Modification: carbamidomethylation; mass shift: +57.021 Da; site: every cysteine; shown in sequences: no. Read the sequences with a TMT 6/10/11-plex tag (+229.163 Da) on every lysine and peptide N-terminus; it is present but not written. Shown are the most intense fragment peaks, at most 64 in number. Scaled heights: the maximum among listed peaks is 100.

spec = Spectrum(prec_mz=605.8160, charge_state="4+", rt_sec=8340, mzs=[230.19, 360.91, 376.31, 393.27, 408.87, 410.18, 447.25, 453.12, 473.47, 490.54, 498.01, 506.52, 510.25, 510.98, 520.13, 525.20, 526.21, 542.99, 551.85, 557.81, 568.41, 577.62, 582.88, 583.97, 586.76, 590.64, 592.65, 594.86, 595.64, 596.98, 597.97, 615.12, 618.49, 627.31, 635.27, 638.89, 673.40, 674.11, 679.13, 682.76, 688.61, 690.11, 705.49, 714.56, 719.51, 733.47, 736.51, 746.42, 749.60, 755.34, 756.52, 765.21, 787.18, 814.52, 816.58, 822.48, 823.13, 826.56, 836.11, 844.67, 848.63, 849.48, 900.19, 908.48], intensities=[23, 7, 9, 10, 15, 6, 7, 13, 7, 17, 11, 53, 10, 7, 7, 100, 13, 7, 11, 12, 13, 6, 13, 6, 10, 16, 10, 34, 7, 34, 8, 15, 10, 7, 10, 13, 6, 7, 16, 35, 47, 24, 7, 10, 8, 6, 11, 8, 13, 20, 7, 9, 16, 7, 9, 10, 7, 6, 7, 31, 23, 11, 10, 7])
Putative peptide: YLVQDTDEFILPTGANK with a calcium ion in place of two protons (+37.947 Da) (unlocalised), probability 0.90
Protein match: Mitochondrial import inner membrane translocase subunit Tim23 (Timm23, Q9WTQ8)
Location: 52-68
Species: Mus musculus
Measured neutral mass: 2419.235 Da
Peak labels: y1 at 376.31, b1 at 393.27, y6^2 at 408.87, y2-NH3 at 473.47, y2 at 490.54, b2 at 506.52, a3 at 577.62, y4 at 618.49, y10^2 at 679.13, b9^2 at 690.11, y5 at 719.51, b4 at 733.47, y11^2 at 736.51, b10^2 at 746.42, y12^2 at 787.18, y6 at 816.58, y13^2 at 844.67, b5 at 848.63, b5 iso1 at 849.48

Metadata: Taxonomy: Mus musculus. The sample: strain: Diversity Outbred; material: heart; mixed in run: 10 mice of ages 6, 12 and 18 months, both sexes. Protein digestion was performed with trypsin. Mass spectrometer Orbitrap Fusion, fragmentation CID. MS2 resolution: low (0.5 m/z tolerance).